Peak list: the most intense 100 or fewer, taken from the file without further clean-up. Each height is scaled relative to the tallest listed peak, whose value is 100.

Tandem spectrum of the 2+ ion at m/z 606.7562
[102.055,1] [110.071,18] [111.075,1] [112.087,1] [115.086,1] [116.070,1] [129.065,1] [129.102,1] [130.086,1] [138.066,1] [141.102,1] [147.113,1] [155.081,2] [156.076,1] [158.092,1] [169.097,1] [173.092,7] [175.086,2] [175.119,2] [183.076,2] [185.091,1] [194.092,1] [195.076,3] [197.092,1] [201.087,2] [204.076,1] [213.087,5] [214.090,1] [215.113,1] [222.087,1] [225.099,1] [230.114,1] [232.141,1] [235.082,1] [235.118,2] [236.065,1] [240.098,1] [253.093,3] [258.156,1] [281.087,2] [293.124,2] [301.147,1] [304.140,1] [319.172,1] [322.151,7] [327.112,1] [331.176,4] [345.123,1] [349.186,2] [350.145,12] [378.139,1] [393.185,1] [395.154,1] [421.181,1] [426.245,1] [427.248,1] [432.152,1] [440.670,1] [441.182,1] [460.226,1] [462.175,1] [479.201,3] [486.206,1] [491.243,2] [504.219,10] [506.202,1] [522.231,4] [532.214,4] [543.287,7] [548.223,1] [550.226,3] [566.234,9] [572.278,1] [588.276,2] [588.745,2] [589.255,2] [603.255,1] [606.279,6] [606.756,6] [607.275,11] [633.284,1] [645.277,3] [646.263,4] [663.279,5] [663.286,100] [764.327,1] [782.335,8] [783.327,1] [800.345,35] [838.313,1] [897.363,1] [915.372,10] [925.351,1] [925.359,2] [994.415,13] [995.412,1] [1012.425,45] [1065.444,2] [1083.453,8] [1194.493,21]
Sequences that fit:
#1 EAPDHPSC(cam)SGR	99%
Formula: C47H73N17O19S; Calculated monoisotopic mass: 1211.4989 Da; Intensity explained: 75%; Backbone bonds with an ion: 10 of 10; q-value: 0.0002; Order taken from the database: none
Fragment annotation:
102.055,a1
110.071,H immonium
111.075,H immonium 13C
112.087,R-NH3 immonium
141.102,internal AP-CO
158.092,y1-NH3
169.097,internal AP
173.092,a2
175.119,y1
183.076,b2-H2O
185.091,internal PS
201.087,b2
213.087,internal PD
214.090,internal PD 13C
215.113,y2-NH3
225.099,internal DH-CO
232.141,y2
235.118,internal HP
253.093,internal DH
304.140,internal HPS-H2O
319.172,y3
322.151,internal HPS
327.112,internal PSC(cam)-H2O
345.123,internal PSC(cam)
350.145,internal PDH
395.154,b4-H2O
421.181,internal APDH
432.152,internal PSC(cam)S
462.175,y4-NH3
479.201,y4
522.231,a5
532.214,b5-H2O
548.223,y5-H2O
550.226,b5
566.234,y5
606.756,prec(2+)
645.277,y6-H2O
646.263,y6-NH3
663.286,y6
782.335,y7-H2O
800.345,y7
897.363,y8-H2O
915.372,y8
994.415,y9-H2O
995.412,y9-H2O 13C
1012.425,y9
1065.444,y10-H2O
1083.453,y10

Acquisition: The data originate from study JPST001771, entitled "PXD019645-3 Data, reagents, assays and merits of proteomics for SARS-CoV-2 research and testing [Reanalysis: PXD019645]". Conditions of this sample: material: cells. Proteins were cut into peptides with trypsin. Instrument of acquisition: Orbitrap Fusion Lumos.